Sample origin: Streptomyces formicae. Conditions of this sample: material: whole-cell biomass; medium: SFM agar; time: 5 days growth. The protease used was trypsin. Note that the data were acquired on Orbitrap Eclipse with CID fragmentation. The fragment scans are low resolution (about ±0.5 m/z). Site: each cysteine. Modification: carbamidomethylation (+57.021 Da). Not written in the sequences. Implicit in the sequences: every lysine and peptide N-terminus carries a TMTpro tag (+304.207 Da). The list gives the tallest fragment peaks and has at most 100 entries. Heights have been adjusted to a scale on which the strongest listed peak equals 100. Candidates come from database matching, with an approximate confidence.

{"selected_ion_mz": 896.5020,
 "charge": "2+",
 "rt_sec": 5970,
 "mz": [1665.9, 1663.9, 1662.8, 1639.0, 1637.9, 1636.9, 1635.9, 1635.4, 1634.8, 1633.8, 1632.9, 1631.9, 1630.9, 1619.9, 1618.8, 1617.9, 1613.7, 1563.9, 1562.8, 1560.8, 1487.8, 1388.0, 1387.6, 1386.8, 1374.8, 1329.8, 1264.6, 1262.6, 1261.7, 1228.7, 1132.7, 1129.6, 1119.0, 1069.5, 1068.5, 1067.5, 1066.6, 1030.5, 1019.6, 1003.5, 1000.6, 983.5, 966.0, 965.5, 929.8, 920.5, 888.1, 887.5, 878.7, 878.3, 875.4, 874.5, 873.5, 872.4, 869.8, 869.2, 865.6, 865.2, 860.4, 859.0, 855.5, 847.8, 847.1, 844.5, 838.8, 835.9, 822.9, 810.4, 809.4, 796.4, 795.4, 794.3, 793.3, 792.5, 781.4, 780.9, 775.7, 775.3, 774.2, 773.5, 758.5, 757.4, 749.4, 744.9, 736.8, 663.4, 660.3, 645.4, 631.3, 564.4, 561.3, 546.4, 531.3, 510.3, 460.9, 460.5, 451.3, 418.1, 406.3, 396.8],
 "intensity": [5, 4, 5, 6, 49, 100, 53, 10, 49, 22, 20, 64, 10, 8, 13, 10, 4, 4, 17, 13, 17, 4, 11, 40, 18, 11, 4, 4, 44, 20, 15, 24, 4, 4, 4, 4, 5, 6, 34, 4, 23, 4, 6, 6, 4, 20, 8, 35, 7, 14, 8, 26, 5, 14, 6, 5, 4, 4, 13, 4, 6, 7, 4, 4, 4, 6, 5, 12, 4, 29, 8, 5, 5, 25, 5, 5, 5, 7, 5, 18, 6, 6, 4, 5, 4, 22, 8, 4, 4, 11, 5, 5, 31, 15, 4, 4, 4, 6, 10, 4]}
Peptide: TGTVEQVLELWGR (99%)
Mods: only the fixed ones
Molecular formula: C74[13C]7H131N19[15N]2O24
Monoisotopic mass: 1790.9851 Da
Precursor mass error: +2.4 ppm
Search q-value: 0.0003
Protein: Pup--protein ligase (pafA, A0A291Q3W6)
Species: Streptomyces formicae
Precursor neutral mass: 1790.989 Da
Explained peaks:
mz,ion
406.3,b1
418.1,y3
531.3,y4
546.4,b3-H2O
564.4,b3
645.4,b4-H2O
660.3,y5
663.4,b4
773.5,y6
792.5,b5
855.5,y7-NH3
872.4,y7
873.5,y7 isotope
887.5,parent-H2O++
920.5,b6
983.5,y8-NH3
1000.6,y8
1019.6,b7
1129.6,y9
1132.7,b8
1228.7,y10
1261.7,b9
1262.6,b9 isotope
1329.8,y11
1374.8,b10
1386.8,y12
1387.6,y12 isotope
1560.8,b11
1617.9,b12